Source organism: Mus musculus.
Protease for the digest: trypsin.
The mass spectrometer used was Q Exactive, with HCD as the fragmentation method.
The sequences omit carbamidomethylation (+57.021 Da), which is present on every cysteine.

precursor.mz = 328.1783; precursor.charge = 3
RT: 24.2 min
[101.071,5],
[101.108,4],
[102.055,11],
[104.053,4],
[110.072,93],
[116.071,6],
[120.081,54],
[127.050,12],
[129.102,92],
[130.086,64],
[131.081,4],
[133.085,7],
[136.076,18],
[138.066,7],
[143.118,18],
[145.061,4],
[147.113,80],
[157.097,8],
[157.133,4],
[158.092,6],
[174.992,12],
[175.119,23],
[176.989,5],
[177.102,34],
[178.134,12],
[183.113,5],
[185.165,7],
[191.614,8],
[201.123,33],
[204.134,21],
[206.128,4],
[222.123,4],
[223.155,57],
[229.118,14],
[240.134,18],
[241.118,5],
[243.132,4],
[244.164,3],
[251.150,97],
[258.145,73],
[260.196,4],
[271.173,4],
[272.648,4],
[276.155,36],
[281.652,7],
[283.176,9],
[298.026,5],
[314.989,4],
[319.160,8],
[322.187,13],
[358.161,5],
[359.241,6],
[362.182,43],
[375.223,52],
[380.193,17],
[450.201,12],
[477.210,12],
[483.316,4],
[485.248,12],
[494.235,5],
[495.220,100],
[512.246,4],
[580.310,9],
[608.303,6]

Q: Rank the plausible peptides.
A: HLEDIVEK
Reliability: 99%

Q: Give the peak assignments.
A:
101.108  K immonium
102.055  E immonium
110.072  H immonium
129.102  y(1)-18
130.086  y(1)-17
147.113  y(1)
201.123  internal DI-28
223.155  a(2)
229.118  internal DI
243.132  internal LE
251.150  b(2)
258.145  y(2)-18
276.155  y(2)
358.161  internal LED
362.182  b(3)-18
375.223  y(3)
380.193  b(3)
477.210  b(4)-18
495.220  b(4)
580.310  a(5)
608.303  b(5)

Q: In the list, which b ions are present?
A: b2, b3, b4 and b5.

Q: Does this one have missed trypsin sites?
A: No, none.

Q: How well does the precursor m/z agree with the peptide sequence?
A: Calculated m/z: 328.1783; error: 0.0 ppm.